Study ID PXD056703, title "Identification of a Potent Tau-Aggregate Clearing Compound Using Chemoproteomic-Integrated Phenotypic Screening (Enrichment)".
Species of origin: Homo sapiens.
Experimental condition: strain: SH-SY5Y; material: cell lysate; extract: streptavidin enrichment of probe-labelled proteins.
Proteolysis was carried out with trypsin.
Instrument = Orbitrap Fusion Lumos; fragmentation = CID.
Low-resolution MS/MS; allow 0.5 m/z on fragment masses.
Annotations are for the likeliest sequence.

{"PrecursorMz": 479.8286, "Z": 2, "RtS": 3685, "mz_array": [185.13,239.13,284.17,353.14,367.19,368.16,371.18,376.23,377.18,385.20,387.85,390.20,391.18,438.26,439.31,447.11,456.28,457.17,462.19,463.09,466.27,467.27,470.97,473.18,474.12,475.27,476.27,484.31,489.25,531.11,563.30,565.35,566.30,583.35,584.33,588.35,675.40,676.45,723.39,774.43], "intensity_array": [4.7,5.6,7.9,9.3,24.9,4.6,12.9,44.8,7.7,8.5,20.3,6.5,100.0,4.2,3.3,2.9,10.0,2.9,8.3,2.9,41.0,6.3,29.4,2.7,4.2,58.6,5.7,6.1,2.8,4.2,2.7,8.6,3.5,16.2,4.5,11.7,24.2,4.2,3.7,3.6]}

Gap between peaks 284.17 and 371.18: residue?
A difference of 87.01 is observed; it matches serine (S), residue mass 87.03.

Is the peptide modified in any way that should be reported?
Yes. Modification list: a TMT 6/10/11-plex tag on K7.

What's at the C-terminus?
It is lysine (K).

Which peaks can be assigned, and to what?
b(2)+ at 185.13, b(3)+ at 284.17, b(4)-H2O+ at 353.14, b(4)+ at 371.18, y(1)+ at 376.23, y(1)+ M+1 at 377.18, y(5)++ at 387.85, a(5)+ at 456.28, b(5)-H2O+ at 466.27, b(5)-H2O+ M+1 at 467.27, precursor-H2O++ at 470.97, y(2)+ at 475.27, y(2)+ M+1 at 476.27, b(5)+ at 484.31, b(6)-H2O+ at 565.35, b(6)-H2O+ M+1 at 566.30, b(6)+ at 583.35, b(6)+ M+1 at 584.33, y(3)+ at 588.35, y(4)+ at 675.40, y(4)+ M+1 at 676.45, y(5)+ at 774.43

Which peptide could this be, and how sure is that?
IAVSIVK[TMT6plex]
Probability correct: 95%

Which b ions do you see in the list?
b2, b3, b4, b5 and b6.